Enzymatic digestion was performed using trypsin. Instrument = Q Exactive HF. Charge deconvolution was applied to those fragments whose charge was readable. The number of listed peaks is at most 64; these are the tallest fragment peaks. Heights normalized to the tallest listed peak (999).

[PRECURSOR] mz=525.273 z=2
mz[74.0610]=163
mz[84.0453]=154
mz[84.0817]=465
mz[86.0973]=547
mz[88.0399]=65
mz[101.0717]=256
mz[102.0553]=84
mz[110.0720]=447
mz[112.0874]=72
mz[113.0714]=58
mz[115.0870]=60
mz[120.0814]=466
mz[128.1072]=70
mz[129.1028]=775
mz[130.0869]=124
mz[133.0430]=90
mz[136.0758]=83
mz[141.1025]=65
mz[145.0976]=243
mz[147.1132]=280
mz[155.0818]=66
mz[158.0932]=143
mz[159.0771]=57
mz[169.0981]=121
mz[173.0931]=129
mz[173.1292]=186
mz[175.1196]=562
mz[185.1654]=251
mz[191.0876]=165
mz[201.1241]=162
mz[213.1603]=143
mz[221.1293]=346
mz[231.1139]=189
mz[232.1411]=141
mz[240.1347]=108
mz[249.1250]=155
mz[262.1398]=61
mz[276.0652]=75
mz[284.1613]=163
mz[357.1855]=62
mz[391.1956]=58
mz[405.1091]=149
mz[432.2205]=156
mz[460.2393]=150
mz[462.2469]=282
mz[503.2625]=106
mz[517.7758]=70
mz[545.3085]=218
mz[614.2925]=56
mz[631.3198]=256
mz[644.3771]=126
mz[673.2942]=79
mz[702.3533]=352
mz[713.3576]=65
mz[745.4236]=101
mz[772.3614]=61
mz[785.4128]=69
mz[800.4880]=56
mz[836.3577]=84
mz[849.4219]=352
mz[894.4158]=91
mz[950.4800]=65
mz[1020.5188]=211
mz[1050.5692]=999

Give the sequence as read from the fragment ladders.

In neutral form, the 2+ precursor at m/z 525.273 has a mass of 1048.531 Da.

y series, C-terminal end first, starting from the mass of water plus a proton (19.018):
y1 175.1196: +156.1018 = R
y3 432.2205: +257.1009 = a gap consistent with A + W, or C(+57.02) + P, or E + Q
y4 503.2625: +71.0420 = A
y5 631.3198: +128.0573 = Q
y6 702.3533: +71.0335 = A
y7 849.4219: +147.0686 = F
y8 950.4800: +101.0581 = T
From the final y ion to the full peptide (MH+): 99.06 = V

Combined: VTFAQA<257.1009>R. These steps give only the mass of each gap.

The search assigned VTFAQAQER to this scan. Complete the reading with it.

- QE: calculated 257.101, observed 257.1009
Whole peptide: calculated 1048.530 Da, measured 1048.531.

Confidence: 99%
Identified fragments: 175.1196 y_1, 120.0814 F immonium, 702.3533 y_6, 849.4219 y_7, 101.0717 Q immonium, 631.3198 y_5, 173.1292 a_2, 74.0610 T immonium, 201.1241 b_2, 432.2205 y_3, 84.0453 E-18 immonium, 158.0932 y_1-17, 503.2625 y_4, 102.0553 E immonium, 112.0874 R-17 immonium, 950.4800 y_8, 614.2925 y_5-17